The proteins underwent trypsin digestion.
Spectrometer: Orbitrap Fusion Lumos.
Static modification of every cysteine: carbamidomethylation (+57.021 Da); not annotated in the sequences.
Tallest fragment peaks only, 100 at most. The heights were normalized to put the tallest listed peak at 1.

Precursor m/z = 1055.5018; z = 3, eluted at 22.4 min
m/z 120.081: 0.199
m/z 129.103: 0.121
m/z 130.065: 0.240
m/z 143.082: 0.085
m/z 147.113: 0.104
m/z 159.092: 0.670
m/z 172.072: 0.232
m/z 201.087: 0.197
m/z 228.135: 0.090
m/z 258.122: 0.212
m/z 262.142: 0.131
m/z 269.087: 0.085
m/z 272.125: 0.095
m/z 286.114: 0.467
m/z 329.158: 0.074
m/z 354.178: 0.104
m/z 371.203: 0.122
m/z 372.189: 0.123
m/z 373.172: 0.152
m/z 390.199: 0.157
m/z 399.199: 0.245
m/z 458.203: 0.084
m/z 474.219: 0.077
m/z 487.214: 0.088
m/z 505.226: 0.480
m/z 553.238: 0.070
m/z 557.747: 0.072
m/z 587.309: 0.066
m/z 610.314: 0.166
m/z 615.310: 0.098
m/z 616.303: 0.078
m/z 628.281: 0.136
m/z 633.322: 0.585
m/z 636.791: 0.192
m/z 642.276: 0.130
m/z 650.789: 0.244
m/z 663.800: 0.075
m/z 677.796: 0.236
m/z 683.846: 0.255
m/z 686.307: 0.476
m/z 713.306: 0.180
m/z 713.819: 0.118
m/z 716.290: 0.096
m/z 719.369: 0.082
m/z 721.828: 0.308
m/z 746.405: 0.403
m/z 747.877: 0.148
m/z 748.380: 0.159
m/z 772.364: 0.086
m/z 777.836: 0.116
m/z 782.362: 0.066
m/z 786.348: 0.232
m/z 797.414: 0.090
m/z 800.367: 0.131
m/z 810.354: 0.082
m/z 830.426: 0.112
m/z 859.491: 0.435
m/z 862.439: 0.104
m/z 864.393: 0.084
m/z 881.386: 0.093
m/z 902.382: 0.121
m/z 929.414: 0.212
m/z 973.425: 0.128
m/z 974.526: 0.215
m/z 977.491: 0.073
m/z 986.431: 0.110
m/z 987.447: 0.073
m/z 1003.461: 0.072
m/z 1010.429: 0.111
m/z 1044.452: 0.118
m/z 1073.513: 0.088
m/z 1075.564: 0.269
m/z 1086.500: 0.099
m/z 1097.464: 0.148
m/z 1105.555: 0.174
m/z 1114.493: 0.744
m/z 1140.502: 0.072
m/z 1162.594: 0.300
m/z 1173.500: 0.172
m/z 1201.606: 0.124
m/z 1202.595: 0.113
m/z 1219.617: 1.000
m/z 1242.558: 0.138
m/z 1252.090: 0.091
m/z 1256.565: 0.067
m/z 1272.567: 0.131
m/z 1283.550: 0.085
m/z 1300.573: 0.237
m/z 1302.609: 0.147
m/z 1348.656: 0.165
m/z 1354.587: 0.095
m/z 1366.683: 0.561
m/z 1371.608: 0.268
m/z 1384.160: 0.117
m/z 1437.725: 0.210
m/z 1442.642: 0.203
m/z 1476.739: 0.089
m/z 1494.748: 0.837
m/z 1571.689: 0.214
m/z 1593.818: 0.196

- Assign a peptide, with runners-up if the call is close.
  NGNIYTHEGQWAAEVGAFGSTDLLKDQDK, 98%

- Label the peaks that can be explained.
  120.08 [imm. F] | 129.10 [y1-H2O] | 143.08 [int AA] | 147.11 [y1] | 159.09 [imm. W] | 172.07 [b2] | 201.09 [int AE] | 228.14 [int NI] | 258.12 [a3] | 262.14 [y2] | 269.09 [b3-NH3] | 272.13 [int AAE] | 286.11 [b3] | 371.20 [a4] | 372.19 [y3-H2O] | 373.17 [y3-NH3] | 390.20 [y3] | 399.20 [b4] | 458.20 [int WAAE] | 487.21 [y4-H2O] | 505.23 [y4] | 557.75 [b10++] | 610.31 [y11++] | 615.31 [y5-H2O] | 633.32 [y5] | 642.28 [b11-NH3++] | 650.79 [b11++] | 677.80 [b12-NH3++] | 683.85 [y12++] | 686.31 [b12++] | 713.31 [b13-NH3++] | 719.37 [y13++] | 721.83 [b13++] | 746.41 [y6] | 747.88 [y14++] | 748.38 [y14++ isotope] | 777.84 [b14-NH3++] | 782.36 [b7-H2O] | 786.35 [b14++] | 797.41 [y15++] | 800.37 [b7] | 859.49 [y7] | 864.39 [b16++] | 929.41 [b8] | 986.43 [b9] | 1075.56 [y9] | 1086.50 [a10] | 1097.46 [b10-NH3] | 1114.49 [b10] | 1162.59 [y10] | 1201.61 [y11-H2O] | 1202.60 [y11-NH3] | 1219.62 [y11] | 1283.55 [b11-NH3] | 1300.57 [b11] | 1354.59 [b12-NH3] | 1366.68 [y12] | 1371.61 [b12] | 1437.73 [y13] | 1442.64 [b13] | 1476.74 [y14-H2O] | 1494.75 [y14] | 1571.69 [b14] | 1593.82 [y15]

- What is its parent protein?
  Outer membrane protein OmpV (ompV, P06111), residues 26 to 54.